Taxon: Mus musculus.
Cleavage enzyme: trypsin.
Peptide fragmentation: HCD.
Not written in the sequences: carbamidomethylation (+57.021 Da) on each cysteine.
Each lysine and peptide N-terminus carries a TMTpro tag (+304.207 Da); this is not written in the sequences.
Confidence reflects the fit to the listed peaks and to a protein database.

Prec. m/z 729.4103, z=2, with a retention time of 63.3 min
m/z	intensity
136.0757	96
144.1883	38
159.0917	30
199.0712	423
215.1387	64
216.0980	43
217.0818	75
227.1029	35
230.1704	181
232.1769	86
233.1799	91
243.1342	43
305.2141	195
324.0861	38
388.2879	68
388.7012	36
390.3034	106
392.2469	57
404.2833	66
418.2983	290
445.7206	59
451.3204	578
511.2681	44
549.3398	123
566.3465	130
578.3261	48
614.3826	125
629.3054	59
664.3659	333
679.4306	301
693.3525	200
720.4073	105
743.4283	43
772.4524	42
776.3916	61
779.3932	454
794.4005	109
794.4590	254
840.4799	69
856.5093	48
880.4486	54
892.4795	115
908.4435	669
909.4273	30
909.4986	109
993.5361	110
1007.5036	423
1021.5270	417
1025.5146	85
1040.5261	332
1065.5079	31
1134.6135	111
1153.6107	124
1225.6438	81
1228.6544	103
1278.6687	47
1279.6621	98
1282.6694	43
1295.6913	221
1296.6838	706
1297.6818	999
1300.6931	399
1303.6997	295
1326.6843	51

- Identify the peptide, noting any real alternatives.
  LMDDLDK
ID confidence: 99%

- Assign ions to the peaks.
  y1 (451.3204), y2 (566.3465), y3 (679.4306), y4 (794.4590), y6 (1040.5261), b1 (418.2983), b2 (549.3398), b3 (664.3659), b4 (779.3932), b5 (892.4795), b6 (1007.5036), a1 (390.3034), p-H2O^2+ (720.4073), cleaved tag (305.2141)

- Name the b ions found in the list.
  b1, b2, b3, b4, b5 and b6.

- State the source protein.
  Calmodulin-regulated spectrin-associated protein 3 (Camsap3, Q80VC9), residues 993 to 999.